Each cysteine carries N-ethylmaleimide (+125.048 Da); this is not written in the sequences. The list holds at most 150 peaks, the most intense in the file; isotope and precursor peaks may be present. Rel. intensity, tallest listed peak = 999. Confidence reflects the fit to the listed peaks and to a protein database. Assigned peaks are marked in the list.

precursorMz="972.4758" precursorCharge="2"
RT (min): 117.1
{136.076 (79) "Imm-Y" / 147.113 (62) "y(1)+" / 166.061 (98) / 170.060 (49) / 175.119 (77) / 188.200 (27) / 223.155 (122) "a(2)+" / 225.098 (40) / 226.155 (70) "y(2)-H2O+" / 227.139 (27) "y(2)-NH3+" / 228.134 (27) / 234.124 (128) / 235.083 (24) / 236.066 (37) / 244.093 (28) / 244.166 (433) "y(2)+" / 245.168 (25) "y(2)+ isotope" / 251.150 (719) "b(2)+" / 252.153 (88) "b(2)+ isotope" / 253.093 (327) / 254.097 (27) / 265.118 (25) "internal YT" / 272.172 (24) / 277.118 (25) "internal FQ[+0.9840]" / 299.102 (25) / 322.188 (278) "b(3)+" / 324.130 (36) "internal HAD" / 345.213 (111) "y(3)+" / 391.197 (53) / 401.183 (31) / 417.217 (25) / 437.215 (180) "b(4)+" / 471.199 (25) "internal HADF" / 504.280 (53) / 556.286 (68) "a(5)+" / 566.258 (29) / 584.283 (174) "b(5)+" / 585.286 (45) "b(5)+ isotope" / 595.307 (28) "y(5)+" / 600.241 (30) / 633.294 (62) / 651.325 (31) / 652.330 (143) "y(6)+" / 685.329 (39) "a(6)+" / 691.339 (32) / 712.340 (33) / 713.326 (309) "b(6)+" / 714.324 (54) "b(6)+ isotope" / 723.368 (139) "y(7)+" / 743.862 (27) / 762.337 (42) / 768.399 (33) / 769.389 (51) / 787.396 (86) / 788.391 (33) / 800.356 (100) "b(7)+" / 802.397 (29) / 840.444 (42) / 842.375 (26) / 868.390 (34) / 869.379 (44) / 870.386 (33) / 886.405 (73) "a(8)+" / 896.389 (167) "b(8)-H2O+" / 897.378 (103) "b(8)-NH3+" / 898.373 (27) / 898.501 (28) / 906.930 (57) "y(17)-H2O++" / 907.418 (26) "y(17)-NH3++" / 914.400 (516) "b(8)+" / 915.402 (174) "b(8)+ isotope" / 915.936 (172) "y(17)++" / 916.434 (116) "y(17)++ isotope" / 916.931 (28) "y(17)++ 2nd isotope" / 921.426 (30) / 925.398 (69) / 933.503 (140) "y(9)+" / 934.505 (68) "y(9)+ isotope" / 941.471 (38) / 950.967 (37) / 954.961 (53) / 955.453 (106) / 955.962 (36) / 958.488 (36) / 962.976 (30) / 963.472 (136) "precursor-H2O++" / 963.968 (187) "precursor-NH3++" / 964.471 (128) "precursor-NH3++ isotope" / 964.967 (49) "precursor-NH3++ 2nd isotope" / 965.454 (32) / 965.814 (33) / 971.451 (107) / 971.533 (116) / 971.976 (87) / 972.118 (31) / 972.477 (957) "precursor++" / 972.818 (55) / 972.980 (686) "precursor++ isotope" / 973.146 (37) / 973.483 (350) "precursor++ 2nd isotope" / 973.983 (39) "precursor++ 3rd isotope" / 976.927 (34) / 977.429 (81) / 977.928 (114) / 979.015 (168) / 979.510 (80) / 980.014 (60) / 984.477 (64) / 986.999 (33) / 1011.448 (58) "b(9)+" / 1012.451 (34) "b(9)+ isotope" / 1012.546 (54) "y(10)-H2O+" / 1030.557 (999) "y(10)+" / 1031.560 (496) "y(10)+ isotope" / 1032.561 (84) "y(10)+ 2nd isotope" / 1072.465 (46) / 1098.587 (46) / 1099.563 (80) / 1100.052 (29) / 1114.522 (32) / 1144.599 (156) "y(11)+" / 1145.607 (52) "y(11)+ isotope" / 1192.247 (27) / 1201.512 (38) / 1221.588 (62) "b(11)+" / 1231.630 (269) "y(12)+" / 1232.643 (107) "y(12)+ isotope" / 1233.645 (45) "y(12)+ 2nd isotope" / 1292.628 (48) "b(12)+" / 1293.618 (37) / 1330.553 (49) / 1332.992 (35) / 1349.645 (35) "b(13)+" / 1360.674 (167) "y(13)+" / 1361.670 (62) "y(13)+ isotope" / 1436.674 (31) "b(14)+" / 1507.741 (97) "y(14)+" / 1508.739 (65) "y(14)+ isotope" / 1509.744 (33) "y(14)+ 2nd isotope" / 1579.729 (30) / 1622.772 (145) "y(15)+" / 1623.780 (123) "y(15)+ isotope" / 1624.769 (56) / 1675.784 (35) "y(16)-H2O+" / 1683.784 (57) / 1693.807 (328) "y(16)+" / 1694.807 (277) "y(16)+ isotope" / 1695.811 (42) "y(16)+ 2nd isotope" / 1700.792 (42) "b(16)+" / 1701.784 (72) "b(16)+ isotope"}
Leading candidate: LHADFQ[+0.9840]SNPPIAGSYTPK, probability 0.99
Molecular formula: C88H130N22O28
Matched intensity: 74%
Precursor neutral mass: 1942.937 Da

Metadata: The specimen is from Drosophila melanogaster. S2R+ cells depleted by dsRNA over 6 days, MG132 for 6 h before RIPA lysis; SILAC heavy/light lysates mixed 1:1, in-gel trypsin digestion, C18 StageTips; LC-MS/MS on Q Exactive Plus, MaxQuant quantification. Peptides were produced with trypsin as the protease. Instrument used: Q Exactive Plus. Fragmentation used: HCD.